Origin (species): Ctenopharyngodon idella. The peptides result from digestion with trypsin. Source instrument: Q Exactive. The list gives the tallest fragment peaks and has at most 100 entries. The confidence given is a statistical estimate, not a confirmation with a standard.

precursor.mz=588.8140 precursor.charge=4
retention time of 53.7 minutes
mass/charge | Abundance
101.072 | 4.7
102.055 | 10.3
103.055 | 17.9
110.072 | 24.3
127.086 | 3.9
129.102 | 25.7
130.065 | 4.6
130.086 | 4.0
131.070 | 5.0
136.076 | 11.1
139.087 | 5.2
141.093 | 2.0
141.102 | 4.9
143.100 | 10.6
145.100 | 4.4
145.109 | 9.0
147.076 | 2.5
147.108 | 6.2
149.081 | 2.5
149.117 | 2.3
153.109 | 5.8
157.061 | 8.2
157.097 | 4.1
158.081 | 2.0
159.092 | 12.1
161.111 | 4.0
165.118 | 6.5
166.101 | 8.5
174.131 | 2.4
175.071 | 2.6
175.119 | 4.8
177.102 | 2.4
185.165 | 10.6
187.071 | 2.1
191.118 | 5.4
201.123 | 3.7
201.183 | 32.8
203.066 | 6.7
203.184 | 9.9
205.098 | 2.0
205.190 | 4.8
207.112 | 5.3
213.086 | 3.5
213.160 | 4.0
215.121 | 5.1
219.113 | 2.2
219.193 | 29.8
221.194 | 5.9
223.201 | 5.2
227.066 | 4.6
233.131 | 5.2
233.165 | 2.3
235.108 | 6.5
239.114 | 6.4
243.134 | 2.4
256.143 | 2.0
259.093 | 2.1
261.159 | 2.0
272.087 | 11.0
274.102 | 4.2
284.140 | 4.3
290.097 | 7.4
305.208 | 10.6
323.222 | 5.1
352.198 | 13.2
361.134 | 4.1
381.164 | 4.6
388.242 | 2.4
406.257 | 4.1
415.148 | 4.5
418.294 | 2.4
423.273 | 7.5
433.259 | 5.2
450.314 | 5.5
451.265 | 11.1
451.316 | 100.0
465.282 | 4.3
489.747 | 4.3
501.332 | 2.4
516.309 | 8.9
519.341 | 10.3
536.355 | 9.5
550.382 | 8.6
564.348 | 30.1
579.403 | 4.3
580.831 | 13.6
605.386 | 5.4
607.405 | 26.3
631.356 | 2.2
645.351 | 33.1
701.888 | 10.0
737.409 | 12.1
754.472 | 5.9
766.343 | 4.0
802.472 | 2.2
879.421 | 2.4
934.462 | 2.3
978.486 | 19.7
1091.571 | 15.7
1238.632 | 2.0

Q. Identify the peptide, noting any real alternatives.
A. VLTHIPDSDLFSSDAFGVK[+304.2054] (secure, 99%)

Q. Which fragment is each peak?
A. 451.316 (y1 +K[+304.2054]), 550.382 (y2 +V), 607.405 (y3 +G), 754.472 (y4 +F), 213.160 (b2 +VL), 451.265 (b4 +TH), 564.348 (b5 +I), 978.486 (b9), 489.747 (b9^2), 1091.571 (b10 +L), 1238.632 (b11 +F), 433.259 (b4-H2O), 185.165 (a2), 423.273 (a4), 536.355 (a5), 272.087 (int SSD-H2O), 274.102 (int SDA), 290.097 (int SSD), 352.198 (int LTH), 361.134 (int SSDA), 465.282 (int LTHI), 110.072 (imm H)

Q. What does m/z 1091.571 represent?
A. m/z 1091.571, ion b10, the first 10 residues (VLTHIPDSDL), charge 1+.

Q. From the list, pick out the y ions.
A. y1, y2, y3 and y4.

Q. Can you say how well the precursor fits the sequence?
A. Theoretical m/z 588.8152; mass error -2.0 ppm.

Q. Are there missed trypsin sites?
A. No site was missed.